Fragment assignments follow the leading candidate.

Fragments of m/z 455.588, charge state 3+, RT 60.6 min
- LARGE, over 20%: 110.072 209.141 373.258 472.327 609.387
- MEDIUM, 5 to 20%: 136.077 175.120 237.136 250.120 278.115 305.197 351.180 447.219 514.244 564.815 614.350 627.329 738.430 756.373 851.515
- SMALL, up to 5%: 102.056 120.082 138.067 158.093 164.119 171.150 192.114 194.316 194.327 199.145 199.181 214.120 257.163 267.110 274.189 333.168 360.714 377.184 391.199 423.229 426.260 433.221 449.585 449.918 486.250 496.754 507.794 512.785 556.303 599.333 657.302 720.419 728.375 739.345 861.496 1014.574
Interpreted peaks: 175.12 y1, 274.19 y2, 373.26 y3, 472.33 y4, 609.39 y5, 305.20 y5(2+), 738.43 y6, 851.52 y7, 426.26 y7(2+), 1014.57 y8, 507.79 y8(2+), 564.82 y9(2+), 614.35 y10(2+), 237.14 b2, 351.18 b3, 514.24 b4, 627.33 b5, 756.37 b6, 447.22 b7(2+), 496.75 b8(2+), 158.09 y1-NH3, 257.16 y2-NH3, 720.42 y6-H2O, 360.71 y6-H2O(2+), 556.30 y9-NH3(2+), 333.17 b3-H2O, 739.35 b6-NH3, 209.14 a2, 486.25 a4, 599.33 a5, 728.38 a6, 449.59 parent-H2O(3+), 449.92 parent-NH3(3+), 171.15 internal VV-CO, 199.15 internal VV, 214.12 internal VN, 250.12 internal NY-CO, 267.11 internal EH, 278.12 internal NY, 377.18 internal VNY, 391.20 internal NYL, 102.06 imm. E, 110.07 imm. H, 136.08 imm. Y
Potential peptides: {"HVNYLEHVVVR": "99%"}
Matched intensity: 94%
Source protein: Proprotein convertase subtilisin/kexin type 5 (PCSK5, Q92824)
Taxon: Homo sapiens
Observed mass: 1363.742 Da
Order not shown by the fragments: none

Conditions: The specimen is from Homo sapiens. Experimental condition: material: saliva; clinical group: healthy; fraction: 5. Proteins were digested with trypsin. Fragmentation was carried out by HCD.